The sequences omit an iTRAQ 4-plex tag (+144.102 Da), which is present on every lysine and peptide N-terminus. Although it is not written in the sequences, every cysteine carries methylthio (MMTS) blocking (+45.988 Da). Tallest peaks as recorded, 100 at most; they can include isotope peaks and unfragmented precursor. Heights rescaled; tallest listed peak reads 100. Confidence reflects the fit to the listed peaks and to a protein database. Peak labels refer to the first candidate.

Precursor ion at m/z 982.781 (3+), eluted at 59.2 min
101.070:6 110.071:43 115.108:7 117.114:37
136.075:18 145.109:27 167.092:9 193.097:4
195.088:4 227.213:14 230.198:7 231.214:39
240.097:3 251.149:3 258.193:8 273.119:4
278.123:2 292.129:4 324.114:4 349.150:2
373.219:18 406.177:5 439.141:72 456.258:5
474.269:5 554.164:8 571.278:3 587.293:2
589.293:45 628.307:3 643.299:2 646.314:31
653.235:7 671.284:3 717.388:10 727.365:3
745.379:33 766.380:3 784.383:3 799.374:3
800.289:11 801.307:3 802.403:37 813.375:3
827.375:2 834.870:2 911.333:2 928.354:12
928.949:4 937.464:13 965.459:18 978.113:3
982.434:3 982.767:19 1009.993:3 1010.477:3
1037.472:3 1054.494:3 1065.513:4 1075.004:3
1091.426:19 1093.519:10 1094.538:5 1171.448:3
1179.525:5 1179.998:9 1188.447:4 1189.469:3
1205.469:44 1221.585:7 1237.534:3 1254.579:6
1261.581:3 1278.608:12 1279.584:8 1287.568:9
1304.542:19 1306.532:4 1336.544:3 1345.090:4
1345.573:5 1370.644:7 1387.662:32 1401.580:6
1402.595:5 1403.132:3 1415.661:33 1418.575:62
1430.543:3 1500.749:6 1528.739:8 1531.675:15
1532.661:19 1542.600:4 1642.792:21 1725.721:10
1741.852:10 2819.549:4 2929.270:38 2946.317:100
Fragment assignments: 439.141 (y3 +CRD) | 554.164 (y4 +D) | 653.235 (y5 +V) | 800.289 (y6 +F) | 928.354 (y7 +Q) | 1091.426 (y8 +Y) | 1205.469 (y9 +N) | 1304.542 (y10 +V) | 1418.575 (y11 +N) | 1531.675 (y12 +L) | 834.870 (y13++ +H) | 1725.721 (y14 +G) | 1179.525 (y20++) | 1287.568 (y22++ +TN(deam)) | 1345.090 (y23++ +D) | 258.193 (b1 +I) | 373.219 (b2 +D) | 474.269 (b3 +T) | 589.293 (b4 +N(deam)) | 646.314 (b5 +G) | 745.379 (b6 +V) | 802.403 (b7 +G) | 965.459 (b8 +Y) | 1093.519 (b9 +Q) | 1221.585 (b10 +Q) | 1278.608 (b11 +G) | 1415.661 (b12 +H) | 1528.739 (b13 +L) | 1642.792 (b14 +N) | 1741.852 (b15 +V) | 1009.993 (b17++ +NY) | 1254.579 (b21++) | 273.119 (y2-NH3) | 911.333 (y7-NH3) | 1188.447 (y9-NH3) | 1401.580 (y11-NH3) | 1336.544 (y23-NH3++) | 456.258 (b3-H2O) | 571.278 (b4-H2O) | 628.307 (b5-H2O) | 727.365 (b6-H2O) | 784.383 (b7-H2O) | 1261.581 (b11-NH3) | 813.375 (b14-NH3++) | 1065.513 (b18-NH3++) | 230.198 (a1) | 717.388 (a6) | 1387.662 (a12) | 1500.749 (a13) | 2946.317 (precursor) | 167.092 (int(GH-CO)) | 195.088 (int(GH)) | 251.149 (int(HL)) | 292.129 (int(YQ)) | 349.150 (int(GYQ)) | 101.070 (imm(Q)) | 110.071 (imm(H)) | 136.075 (imm(Y)) | 145.109 (tag ion) | 115.108 (tag reporter) | 117.114 (tag reporter) | 1402.595 (y11-NH3 13C)
Candidates:
#1 IDTN(deam)GVGYQQGHLNVNYQFVDCRD (confident, 99%)
PTMs: deamidation on N4

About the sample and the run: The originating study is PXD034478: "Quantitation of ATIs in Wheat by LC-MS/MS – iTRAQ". Species in the dataset: Triticum aestivum and Triticum turgidum subsp. durum. Experimental condition: material: wholemeal flour (grain); extract: total extractable protein (50% 1-propanol, Tris-HCl, DTT), tryptic peptides; itraq mix: control cultivar (114, 116) and ATI-silenced line (115, 117). enzyme=trypsin. Instrument = Q Exactive HF.